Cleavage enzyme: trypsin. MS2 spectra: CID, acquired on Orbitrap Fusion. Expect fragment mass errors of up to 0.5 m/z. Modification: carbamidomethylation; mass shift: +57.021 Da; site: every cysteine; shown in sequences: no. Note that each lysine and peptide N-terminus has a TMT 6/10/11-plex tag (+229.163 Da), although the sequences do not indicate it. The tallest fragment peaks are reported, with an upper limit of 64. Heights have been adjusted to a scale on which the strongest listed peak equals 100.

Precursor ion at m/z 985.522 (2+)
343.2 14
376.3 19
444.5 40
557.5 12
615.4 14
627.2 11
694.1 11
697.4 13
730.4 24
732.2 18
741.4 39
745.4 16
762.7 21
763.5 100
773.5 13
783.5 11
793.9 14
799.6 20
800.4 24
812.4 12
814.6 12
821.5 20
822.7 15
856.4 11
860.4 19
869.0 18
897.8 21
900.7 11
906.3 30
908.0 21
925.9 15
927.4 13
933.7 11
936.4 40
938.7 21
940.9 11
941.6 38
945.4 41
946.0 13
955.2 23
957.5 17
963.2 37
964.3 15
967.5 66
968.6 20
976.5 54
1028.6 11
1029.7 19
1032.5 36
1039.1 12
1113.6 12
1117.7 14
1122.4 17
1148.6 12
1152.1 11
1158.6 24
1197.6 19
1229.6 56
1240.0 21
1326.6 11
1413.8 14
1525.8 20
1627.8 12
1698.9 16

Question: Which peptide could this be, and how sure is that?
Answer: LTLSEQQEAPATAEPR (almost certain, 99%)

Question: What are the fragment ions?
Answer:
1229.6 → b9
976.5 → precursor-H2O++
444.5 → b2
741.4 → y7
941.6 → y9
1158.6 → b8
1197.6 → y11
1029.7 → b7
745.4 → a5
1698.9 → b14
343.2 → b1
1413.8 → y13
773.5 → b5
1627.8 → y15
557.5 → b3
812.4 → y8
814.6 → y15++
1326.6 → y12